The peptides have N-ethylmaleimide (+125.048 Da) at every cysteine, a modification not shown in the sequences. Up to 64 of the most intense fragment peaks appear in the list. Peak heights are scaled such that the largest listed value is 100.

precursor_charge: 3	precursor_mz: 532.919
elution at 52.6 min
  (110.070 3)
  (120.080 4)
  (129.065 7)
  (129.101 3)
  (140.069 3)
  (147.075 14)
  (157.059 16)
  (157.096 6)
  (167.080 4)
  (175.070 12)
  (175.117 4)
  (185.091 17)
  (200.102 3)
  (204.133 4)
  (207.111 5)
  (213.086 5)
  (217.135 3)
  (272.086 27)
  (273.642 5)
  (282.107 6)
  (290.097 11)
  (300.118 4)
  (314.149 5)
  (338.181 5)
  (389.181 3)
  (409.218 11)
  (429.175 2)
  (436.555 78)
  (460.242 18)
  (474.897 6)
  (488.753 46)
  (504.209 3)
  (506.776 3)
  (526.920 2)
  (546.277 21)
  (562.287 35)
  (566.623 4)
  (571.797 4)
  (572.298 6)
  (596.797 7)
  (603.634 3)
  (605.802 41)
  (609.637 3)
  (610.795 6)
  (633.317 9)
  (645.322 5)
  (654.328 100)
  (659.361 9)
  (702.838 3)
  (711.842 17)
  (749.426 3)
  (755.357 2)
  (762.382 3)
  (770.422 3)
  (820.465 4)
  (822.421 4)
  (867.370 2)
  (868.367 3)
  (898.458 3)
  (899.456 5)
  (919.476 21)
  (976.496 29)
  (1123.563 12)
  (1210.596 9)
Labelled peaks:
* 175.117 = y(1) +R
* 338.181 = y(2) +Y
* 409.218 = y(3) +A
* 546.277 = y(4) +H
* 273.642 = y(4) 2+
* 659.361 = y(5) +L
* 822.421 = y(6) +Y
* 919.476 = y(7) +P
* 460.242 = y(7) 2+
* 976.496 = y(8) +G
* 488.753 = y(8) 2+
* 1123.563 = y(9) +F
* 562.287 = y(9) 2+
* 1210.596 = y(10) +S
* 605.802 = y(10) 2+
* 654.328 = y(11) 2+ +P
* 436.555 = y(11) 3+
* 711.842 = y(12) 2+ +D
* 474.897 = y(12) 3+
* 755.357 = y(13) 2+ +S
* 175.070 = b(2) +SS
* 290.097 = b(3) +D
* 596.797 = y(10)-H2O 2+
* 645.322 = y(11)-H2O 2+
* 702.838 = y(12)-H2O 2+
* 157.059 = b(2)-H2O
* 272.086 = b(3)-H2O
* 147.075 = a(2)
* 526.920 = precursor-H2O 3+
* 157.096 = int. PS-CO
* 167.080 = int. PS-H2O
* 185.091 = int. PS
* 213.086 = int. DP
* 282.107 = int. SDP-H2O
* 300.118 = int. SDP
* 389.181 = int. PSFG
* 110.070 = H immonium
* 120.080 = F immonium
Peptide call: SSDPSFGPYLHAYR
Conf.: firm, 99%
Next best: none found
Elemental formula: C73H101N19O22
Calculated mass: 1595.7369 Da
Bond coverage: 13 of 13
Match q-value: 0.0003
Measured neutral mass: 1595.735 Da
Stretches of unproven order: none

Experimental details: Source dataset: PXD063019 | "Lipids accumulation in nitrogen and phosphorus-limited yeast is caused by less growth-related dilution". Species in the dataset: Yarrowia lipolytica and Rhodotorula toruloides. Enzyme used for proteolysis: trypsin. For these spectra the fragmentation method was HCD.